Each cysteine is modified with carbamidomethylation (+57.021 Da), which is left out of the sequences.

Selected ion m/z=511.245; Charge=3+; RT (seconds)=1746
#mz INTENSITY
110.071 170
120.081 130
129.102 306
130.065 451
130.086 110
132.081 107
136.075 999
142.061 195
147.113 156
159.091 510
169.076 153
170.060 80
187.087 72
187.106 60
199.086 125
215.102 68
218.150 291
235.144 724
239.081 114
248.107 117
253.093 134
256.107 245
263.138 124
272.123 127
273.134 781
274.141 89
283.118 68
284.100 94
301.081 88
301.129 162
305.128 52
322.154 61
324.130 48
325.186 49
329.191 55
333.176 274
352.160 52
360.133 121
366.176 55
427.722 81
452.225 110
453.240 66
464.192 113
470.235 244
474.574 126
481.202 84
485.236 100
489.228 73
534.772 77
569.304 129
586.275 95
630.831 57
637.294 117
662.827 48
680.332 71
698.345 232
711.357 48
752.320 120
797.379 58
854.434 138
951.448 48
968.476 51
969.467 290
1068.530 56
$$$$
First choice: NWYVDGVEVHN[+0.9840]AK
Probability: 99%
Mods: deamidation on N11; Molecular formula: C69H98N18O22; Precursor neutral mass: 1530.713 Da; Residues whose order the peaks leave open: N1-W2, G6-V7
Annotated peaks:
136.075 imm(Y)
273.134 a2
235.144 internal YV-28
159.091 imm(W)
129.102 y1-18
218.150 y2
969.467 y9
333.176 y3
470.235 y4
698.345 y6
110.071 imm(H)
301.129 b2
147.113 y1
854.434 y8
253.093 internal HN[+0.9840]
569.304 y5
272.123 internal VDG
263.138 internal YV
464.192 b3
452.225 y4-18
130.086 y1-17
485.236 y9^2
284.100 b2-17
481.202 internal EVHN[+0.9840]
427.722 y8^2
534.772 y10^2
680.332 y6-18
215.102 internal VD
283.118 b2-18
187.106 internal VD-28
1068.530 y10
366.176 internal EVH
352.160 internal VHN[+0.9840]
951.448 y9-18
324.130 internal HN[+0.9840]A

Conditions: Sample origin: Homo sapiens. Sample conditions: material: urine; clinical group: healthy; extract: protein fraction (ultrafiltration retentate, digested); fraction: fraction 6; method: LC-MS/MS, Q Exactive. Fragmented using HCD.